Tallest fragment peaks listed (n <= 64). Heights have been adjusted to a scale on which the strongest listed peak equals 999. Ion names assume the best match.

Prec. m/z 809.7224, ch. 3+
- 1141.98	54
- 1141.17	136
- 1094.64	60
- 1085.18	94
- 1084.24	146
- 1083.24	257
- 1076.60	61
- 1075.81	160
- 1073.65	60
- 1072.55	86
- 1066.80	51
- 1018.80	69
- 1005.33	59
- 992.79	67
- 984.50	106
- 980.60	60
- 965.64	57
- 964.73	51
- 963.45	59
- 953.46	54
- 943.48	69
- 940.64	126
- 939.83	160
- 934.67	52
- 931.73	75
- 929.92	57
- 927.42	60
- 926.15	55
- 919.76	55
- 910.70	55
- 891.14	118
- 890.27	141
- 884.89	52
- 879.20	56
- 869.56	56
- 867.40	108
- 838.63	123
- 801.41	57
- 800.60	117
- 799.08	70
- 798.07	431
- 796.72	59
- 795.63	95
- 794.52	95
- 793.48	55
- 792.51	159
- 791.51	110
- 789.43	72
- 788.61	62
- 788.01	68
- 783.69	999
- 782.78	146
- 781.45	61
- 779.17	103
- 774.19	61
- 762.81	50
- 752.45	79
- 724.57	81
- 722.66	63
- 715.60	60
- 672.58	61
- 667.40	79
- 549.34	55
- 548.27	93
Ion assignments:
667.40	y12²⁺
724.57	y13²⁺
752.45	b6
838.63	y15²⁺
867.40	b7
1072.55	y10
1073.65	y10 isotope
1141.17	b20²⁺
Peptide matches:
#1 MQTYEVDLNTC(+57.02)GPM(+15.99)VLDALIK (0.90)
Modified residues: carbamidomethylation on C11 and oxidation on M14
Formula: C104H171N25O35S3
Theoretical neutral mass: 2426.1532 Da
Precursor error: -3.2 ppm
Precursor neutral mass: 2426.145 Da
Residues whose order the peaks leave open: M1-V6, T10-C11, G12-I20

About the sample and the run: The origin of the sample is Magallana gigas. Experimental condition: material: gill mitochondria; extract: phosphoprotein-enriched mitochondrial proteins. Peptides were produced with trypsin as the protease. Fragment masses are of low resolution, good to about 0.5 m/z.